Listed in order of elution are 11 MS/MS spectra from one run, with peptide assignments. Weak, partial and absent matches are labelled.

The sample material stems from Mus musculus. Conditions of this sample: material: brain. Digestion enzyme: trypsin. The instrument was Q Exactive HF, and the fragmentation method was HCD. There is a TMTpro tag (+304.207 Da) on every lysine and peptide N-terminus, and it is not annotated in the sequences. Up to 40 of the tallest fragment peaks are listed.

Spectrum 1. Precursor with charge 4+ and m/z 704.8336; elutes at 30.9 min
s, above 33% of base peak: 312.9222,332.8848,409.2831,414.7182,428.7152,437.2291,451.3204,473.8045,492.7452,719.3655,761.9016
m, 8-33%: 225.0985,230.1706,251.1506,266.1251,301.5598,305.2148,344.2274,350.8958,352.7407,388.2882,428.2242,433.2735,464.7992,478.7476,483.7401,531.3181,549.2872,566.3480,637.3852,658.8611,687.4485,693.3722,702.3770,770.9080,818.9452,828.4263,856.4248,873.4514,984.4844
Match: QGGGDHQIHS(ph)AS(ph)DDEIPRK via the M+1 peak
Confidence: confident
Elemental formula: C99[13C]14H183N31[15N]4O44P2
Backbone bonds with an ion: 10 of 18
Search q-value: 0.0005
Fragment assignments: 451.3204 = y1; 352.7407 = y3(2+); 409.2831 = y4(2+); 473.8045 = y5(2+); 531.3181 = y6(2+); 433.2735 = b1; 719.3655 = b5; 856.4248 = b6; 428.7152 = b6(2+); 984.4844 = b7; 492.7452 = b7(2+); 549.2872 = b8(2+); 687.4485 = y3-NH3; 344.2274 = y3-NH3(2+); 464.7992 = y5-H2O(2+); 658.8611 = y9-H3PO4(2+); 483.7401 = b7-H2O(2+); 828.4263 = a6; 251.1506 = int. IH; 266.1251 = int. HQ; 305.2148 = intact tag

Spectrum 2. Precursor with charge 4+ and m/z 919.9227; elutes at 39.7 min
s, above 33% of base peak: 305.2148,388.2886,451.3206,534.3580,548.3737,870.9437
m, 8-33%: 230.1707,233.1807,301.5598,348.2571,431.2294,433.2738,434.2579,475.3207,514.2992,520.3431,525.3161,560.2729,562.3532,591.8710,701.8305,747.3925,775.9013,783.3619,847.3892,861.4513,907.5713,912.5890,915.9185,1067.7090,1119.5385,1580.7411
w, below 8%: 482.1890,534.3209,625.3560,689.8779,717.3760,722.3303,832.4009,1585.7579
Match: RGGGGGDEEPGEYQHIQTES(ph)PESADEQK via the M+1 peak
Confidence: tentative
Alternative assignments: RGGGGGDEEPGEYQHIQTESPES(ph)ADEQK via the M+1 peak (doubtful); RGGGGGDEEPGEYQHIQT(ph)ESPESADEQK via the M+1 peak (doubtful)
These differ only in where the modification sits.
Taxon: Mus musculus
Fragment assignments (best match): 451.3206 = y1; 861.4513 = b7; 431.2294 = b7(2+); 1119.5385 = b9; 560.2729 = b9(2+); 701.8305 = b12(2+); 783.3619 = b13(2+); 847.3892 = b14(2+); 915.9185 = b15(2+); 562.3532 = y2-NH3; 305.2148 = intact tag

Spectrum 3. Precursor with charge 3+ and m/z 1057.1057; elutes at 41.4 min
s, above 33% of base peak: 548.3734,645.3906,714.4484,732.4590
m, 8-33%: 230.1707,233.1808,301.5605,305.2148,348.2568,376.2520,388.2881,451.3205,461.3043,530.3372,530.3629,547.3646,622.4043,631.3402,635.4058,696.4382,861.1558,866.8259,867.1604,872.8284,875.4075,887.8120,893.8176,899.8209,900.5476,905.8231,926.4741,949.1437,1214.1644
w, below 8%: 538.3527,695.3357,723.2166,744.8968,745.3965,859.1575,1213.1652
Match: AM(ox)GDEDS(ph)GDS(ph)DTS(ph)PKPS(ph)PK
Confidence: doubtful
Alternative assignments: AM(ox)GDEDS(ph)GDS(ph)DT(ph)S(ph)PKPSPK (doubtful); AM(ox)GDEDS(ph)GDSDT(ph)S(ph)PKPS(ph)PK (doubtful); AM(ox)GDEDSGDS(ph)DT(ph)S(ph)PKPS(ph)PK (doubtful)
These differ only in where the modification sits.
Fragment assignments (best match): 451.3205 = y1; 548.3734 = y2; 376.2520 = b1; 695.3357 = b4; 530.3629 = y2-H2O; 714.4484 = y4-H3PO4; 622.4043 = y6-H3PO4(2+); 631.3402 = b4-CH4SO; 875.4075 = b6-CH4SO; 348.2568 = a1; 305.2148 = intact tag

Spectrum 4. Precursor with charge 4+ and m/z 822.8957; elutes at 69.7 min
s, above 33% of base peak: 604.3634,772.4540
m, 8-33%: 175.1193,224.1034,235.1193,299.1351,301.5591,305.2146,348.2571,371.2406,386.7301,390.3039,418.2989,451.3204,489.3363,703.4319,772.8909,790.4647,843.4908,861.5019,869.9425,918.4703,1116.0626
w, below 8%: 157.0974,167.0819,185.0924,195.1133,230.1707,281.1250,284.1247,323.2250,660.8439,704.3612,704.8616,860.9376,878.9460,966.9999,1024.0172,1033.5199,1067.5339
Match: LADVSAPS(ph)GGPPPPHSPYSGPPSRGS(ph)PVR via the M+1 peak
Confidence: doubtful
Alternative assignments: LADVSAPS(ph)GGPPPPHS(ph)PYSGPPSRGSPVR via the M+1 peak (doubtful); LADVSAPSGGPPPPHS(ph)PYSGPPSRGS(ph)PVR via the M+1 peak (doubtful)
These differ only in where the modification sits.
Fragment assignments (best match): 175.1193 = y1; 371.2406 = y3; 418.2989 = b1; 489.3363 = b2; 604.3634 = b3; 703.4319 = b4; 790.4647 = b5; 861.5019 = b6; 878.9460 = y17-H3PO4(2+); 772.4540 = b5-H2O; 843.4908 = b6-H2O; 390.3039 = a1; 157.0974 = int. SP-CO; 167.0819 = int. SP-H2O; 185.0924 = int. SP; 195.1133 = int. PP; 235.1193 = int. PH; 305.2146 = intact tag

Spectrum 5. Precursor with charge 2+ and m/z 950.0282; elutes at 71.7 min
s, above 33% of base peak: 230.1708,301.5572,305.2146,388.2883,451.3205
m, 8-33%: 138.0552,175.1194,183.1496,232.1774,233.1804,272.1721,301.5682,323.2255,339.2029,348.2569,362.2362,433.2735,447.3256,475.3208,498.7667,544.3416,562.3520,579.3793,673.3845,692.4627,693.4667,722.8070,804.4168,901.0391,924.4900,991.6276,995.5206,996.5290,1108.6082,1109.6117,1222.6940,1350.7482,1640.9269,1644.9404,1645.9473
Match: GLS(ph)EHNALLQK via the M+1 peak
Confidence: confident
Elemental formula: C68[13C]14H139N18[15N]4O26P
Backbone bonds with an ion: 5 of 10
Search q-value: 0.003
Taxon: Mus musculus
Fragment assignments: 451.3205 = y1; 579.3793 = y2; 692.4627 = y3; 362.2362 = b1; 475.3208 = b2; 562.3520 = y2-NH3; 544.3416 = b3-H3PO4; 673.3845 = b4-H3PO4; 924.4900 = b6-H3PO4; 995.5206 = b7-H3PO4; 1108.6082 = b8-H3PO4; 447.3256 = a2; 305.2146 = intact tag; 693.4667 = y3+i; 996.5290 = b7-H3PO4+i; 1109.6117 = b8-H3PO4+i

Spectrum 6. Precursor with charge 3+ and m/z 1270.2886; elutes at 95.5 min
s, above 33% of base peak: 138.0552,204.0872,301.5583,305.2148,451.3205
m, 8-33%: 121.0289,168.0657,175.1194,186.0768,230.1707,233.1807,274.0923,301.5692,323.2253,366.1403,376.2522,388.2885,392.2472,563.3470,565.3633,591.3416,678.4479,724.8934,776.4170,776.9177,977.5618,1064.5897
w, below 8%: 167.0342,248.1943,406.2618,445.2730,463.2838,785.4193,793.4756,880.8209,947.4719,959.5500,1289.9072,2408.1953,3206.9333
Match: SAQGT(ph)ESGKDSEQENGLGS(ph)LSPSDLNK via the M+1 peak
Confidence: doubtful
Alternative assignments: SAQGT(ph)ESGKDS(ph)EQENGLGSLSPSDLNK via the M+1 peak (doubtful); SAQGTES(ph)GKDSEQENGLGS(ph)LSPSDLNK via the M+1 peak (doubtful); SAQGTES(ph)GKDS(ph)EQENGLGSLSPSDLNK via the M+1 peak (doubtful)
These differ only in where the modification sits.
Fragment assignments (best match): 451.3205 = y1; 565.3633 = y2; 678.4479 = y3; 793.4756 = y4; 977.5618 = y6; 1064.5897 = y7; 392.2472 = b1; 463.2838 = b2; 591.3416 = b3; 959.5500 = y6-H2O; 445.2730 = b2-H2O; 947.4719 = b7-H3PO4; 776.4170 = b10-H3PO4(2+); 563.3470 = a3; 305.2148 = intact tag; 776.9177 = b10-H3PO4(2+)+i

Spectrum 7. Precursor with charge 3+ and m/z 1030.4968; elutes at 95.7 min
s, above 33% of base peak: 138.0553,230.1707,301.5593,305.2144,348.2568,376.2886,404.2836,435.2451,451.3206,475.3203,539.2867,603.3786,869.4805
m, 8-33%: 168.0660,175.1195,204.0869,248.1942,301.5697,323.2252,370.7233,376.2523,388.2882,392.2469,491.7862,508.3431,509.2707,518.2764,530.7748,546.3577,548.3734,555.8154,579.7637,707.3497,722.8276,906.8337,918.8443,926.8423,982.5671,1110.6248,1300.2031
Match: VAAGHELQPLAIVDQRPS(ph)S(ph)RASS(ph)R
Confidence: doubtful
Alternative assignments: VAAGHELQPLAIVDQRPSS(ph)RAS(ph)S(ph)R (doubtful); VAAGHELQPLAIVDQRPS(ph)SRAS(ph)S(ph)R (doubtful); VAAGHELQPLAIVDQRPS(ph)S(ph)RAS(ph)SR (doubtful)
These differ only in where the modification sits.
Taxon: Mus musculus
Fragment assignments (best match): 175.1195 = y1; 404.2836 = b1; 475.3203 = b2; 546.3577 = b3; 603.3786 = b4; 370.7233 = b5(2+); 869.4805 = b6; 435.2451 = b6(2+); 982.5671 = b7; 491.7862 = b7(2+); 1110.6248 = b8; 555.8154 = b8(2+); 376.2886 = a1; 305.2144 = intact tag

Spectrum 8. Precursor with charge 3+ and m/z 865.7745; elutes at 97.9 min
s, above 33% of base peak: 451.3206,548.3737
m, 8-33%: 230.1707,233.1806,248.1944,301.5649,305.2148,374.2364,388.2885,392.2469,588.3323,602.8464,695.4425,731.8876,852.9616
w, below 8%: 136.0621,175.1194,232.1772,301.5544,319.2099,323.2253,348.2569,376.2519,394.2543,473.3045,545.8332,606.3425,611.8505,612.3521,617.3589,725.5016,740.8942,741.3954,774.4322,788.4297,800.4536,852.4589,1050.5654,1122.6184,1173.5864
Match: S(ph)VDKS(ph)DEELQFPK via the M+1 peak
Confidence: fairly confident
Elemental formula: C90[13C]21H181N19[15N]6O40P2
Backbone bonds with an ion: 3 of 12
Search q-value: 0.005
Taxon: Mus musculus
Fragment assignments: 451.3206 = y1; 548.3737 = y2; 695.4425 = y3; 473.3045 = b2-H3PO4; 588.3323 = b3-H3PO4; 305.2148 = intact tag

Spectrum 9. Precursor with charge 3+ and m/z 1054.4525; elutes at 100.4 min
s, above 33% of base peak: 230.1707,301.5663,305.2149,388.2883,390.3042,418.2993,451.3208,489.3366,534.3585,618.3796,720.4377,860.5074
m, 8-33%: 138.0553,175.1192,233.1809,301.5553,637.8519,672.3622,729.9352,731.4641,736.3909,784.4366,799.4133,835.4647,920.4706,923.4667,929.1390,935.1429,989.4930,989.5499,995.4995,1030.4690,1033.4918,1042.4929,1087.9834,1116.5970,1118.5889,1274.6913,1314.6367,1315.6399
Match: IAELEEERS(ph)QGSTS(ph)NS(ph)DWM(ox)K
Confidence: doubtful
Alternative assignments: IAELEEERS(ph)QGST(ph)SNS(ph)DWM(ox)K (doubtful); IAELEEERS(ph)QGS(ph)TSNS(ph)DWM(ox)K (doubtful); IAELEEERS(ph)QGST(ph)S(ph)NSDWM(ox)K (doubtful)
These differ only in where the modification sits.
Fragment assignments (best match): 451.3208 = y1; 784.4366 = y3; 418.2993 = b1; 489.3366 = b2; 618.3796 = b3; 731.4641 = b4; 860.5074 = b5; 989.5499 = b6; 1118.5889 = b7; 1274.6913 = b8; 637.8519 = b8(2+); 534.3585 = y2-CH4SO; 720.4377 = y3-CH4SO; 835.4647 = y4-CH4SO; 672.3622 = b9-H3PO4(2+); 736.3909 = b10-H3PO4(2+); 390.3042 = a1; 305.2149 = intact tag

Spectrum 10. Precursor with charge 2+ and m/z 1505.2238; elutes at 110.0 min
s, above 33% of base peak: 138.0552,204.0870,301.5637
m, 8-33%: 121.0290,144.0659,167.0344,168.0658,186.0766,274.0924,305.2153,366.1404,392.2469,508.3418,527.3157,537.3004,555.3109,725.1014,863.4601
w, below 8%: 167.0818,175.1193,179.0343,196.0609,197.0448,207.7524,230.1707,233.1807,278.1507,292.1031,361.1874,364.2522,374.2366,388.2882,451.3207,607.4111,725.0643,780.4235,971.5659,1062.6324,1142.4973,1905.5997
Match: SYPQT(ph)PPPS(ph)PSVDEPNMLVGK via the M+1 peak
Confidence: tentative
Alternative assignments: SYPQT(ph)PPPSPS(ph)VDEPNMLVGK via the M+1 peak (doubtful)
These differ only in where the modification sits.
Taxon: Mus musculus
Fragment assignments (best match): 451.3207 = y1; 508.3418 = y2; 607.4111 = y3; 1062.6324 = y7; 392.2469 = b1; 555.3109 = b2; 780.4235 = b4; 537.3004 = b2-H2O; 863.4601 = b5-H3PO4; 364.2522 = a1; 527.3157 = a2; 305.2153 = intact tag

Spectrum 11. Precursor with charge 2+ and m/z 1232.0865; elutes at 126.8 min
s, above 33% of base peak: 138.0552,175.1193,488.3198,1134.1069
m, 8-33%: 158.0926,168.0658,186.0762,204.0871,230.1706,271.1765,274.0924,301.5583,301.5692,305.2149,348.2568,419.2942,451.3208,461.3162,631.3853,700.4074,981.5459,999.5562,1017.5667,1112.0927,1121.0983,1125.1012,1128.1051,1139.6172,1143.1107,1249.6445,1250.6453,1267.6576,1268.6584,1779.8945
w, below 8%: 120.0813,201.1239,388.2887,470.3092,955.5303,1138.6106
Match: RTS(ph)S(ph)IADEGTYTLDSILR via the M+1 peak
Confidence: doubtful
Alternative assignments: RTS(ph)SIADEGTYT(ph)LDSILR via the M+1 peak (doubtful); RTS(ph)SIADEGT(ph)YTLDSILR via the M+1 peak (doubtful); RTSS(ph)IADEGTYT(ph)LDSILR via the M+1 peak (doubtful)
These differ only in where the modification sits.
Fragment assignments (best match): 175.1193 = y1; 488.3198 = y4; 1138.6106 = y10; 1267.6576 = y11; 461.3162 = b1; 158.0926 = y1-NH3; 271.1765 = y2-NH3; 470.3092 = y4-H2O; 1249.6445 = y11-H2O; 631.3853 = b3-H3PO4; 305.2149 = intact tag; 1139.6172 = y10+i; 1250.6453 = y11-H2O+i; 1268.6584 = y11+i